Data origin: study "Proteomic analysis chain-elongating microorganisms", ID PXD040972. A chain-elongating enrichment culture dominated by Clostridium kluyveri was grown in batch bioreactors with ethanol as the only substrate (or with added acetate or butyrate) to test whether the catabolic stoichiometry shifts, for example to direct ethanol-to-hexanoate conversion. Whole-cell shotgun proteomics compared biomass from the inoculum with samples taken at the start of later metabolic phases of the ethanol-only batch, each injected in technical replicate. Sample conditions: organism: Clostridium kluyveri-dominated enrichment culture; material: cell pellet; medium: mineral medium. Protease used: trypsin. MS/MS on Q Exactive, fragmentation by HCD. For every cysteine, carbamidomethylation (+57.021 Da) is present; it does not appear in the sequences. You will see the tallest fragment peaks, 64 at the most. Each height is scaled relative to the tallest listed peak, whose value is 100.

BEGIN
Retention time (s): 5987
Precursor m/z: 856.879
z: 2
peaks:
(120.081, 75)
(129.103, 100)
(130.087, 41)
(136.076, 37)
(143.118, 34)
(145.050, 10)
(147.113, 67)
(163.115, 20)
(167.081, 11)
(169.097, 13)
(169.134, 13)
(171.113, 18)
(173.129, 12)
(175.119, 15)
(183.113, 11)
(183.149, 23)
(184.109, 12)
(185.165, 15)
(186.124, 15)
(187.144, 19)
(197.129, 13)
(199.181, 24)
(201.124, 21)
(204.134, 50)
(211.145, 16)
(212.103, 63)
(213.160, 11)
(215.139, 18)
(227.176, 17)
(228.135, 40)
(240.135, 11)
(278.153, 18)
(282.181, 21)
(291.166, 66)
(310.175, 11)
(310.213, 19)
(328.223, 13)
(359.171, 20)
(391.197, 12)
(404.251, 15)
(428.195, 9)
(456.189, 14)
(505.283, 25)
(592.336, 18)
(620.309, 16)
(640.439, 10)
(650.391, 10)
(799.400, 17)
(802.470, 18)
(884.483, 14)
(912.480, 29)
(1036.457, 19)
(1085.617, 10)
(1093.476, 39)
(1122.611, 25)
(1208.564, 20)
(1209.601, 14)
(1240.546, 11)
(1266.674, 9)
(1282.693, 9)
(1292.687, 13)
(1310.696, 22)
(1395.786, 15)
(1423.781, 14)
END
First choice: GGFPNFGGGGNMN(+0.98)NLMK
Probability: 95%
Close rivals: none in contention
Mods: deamidation on N13; Calculated mass: 1711.7447 Da; Bond coverage: 8 of 16; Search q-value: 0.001; Observed mass: 1711.743 Da
Fragment matches:
mz,ion
120.081,F immonium
129.103,y1-H2O+
130.087,y1-NH3+
147.113,y1+
278.153,y2+
359.171,b4+
456.189,b5-NH3+
505.283,y4+
620.309,y5+
1036.457,y10+
1093.476,y11+
1240.546,y12+